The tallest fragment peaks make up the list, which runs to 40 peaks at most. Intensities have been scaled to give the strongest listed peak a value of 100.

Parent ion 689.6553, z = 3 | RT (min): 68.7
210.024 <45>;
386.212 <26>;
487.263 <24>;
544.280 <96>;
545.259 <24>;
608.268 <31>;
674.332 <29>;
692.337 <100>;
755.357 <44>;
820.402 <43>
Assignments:
386.21 y4-CH4SO
487.26 y5-CH4SO
544.28 y6-CH4SO
545.26 b5
692.34 b6
755.36 y7
Rank 1: TKEDAFYTNLEFGTAGM[Oxidation]R
Probability: 0.60
Other contenders: -

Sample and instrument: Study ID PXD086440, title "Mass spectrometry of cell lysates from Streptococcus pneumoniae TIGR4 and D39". Species in the dataset: Streptococcus pneumoniae TIGR4 and Streptococcus pneumoniae D39. Conditions of this sample: strain: TIGR4; genotype: wild type; material: cell lysate; extract: size-exclusion fractions 4-5, >10 kDa, SDS-PAGE band. Peptides were generated by digestion with trypsin. Data were collected on Q Exactive HF.